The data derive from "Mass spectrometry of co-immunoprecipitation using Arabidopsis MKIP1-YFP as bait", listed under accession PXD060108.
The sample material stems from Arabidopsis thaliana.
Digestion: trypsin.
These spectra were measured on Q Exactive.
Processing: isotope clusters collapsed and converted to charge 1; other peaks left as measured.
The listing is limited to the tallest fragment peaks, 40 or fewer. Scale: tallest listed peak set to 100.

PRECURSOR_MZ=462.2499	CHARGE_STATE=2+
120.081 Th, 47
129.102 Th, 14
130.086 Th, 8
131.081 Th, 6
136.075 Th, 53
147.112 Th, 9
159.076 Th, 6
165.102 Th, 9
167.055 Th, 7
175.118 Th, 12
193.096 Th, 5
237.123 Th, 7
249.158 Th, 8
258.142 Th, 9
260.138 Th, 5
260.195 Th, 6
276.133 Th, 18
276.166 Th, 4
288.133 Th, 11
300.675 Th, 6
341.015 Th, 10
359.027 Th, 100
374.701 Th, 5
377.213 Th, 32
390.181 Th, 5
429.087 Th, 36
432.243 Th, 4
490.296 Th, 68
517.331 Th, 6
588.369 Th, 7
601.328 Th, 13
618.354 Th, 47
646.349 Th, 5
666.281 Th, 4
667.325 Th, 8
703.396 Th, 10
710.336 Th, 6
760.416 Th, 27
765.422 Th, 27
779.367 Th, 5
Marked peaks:
175.118,y1 +R
276.166,y2 +T
377.213,y3 +T
490.296,y4 +I
618.354,y5 +Q
765.422,y6 +F
159.076,b2 +GT
601.328,y5-NH3
300.675,y5-H2O²⁺
374.701,y6-NH3²⁺
288.133,b3-H2O
131.081,a2
276.133,int(FQ)
120.081,F immonium
Putative peptide: GTFQITTR
Est. probability: 99%
Matched intensity: 45% | Bonds covered: 6 of 7 | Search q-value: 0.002 | Neutral mass: 922.485 Da | Residues the ladder does not order: G1-T2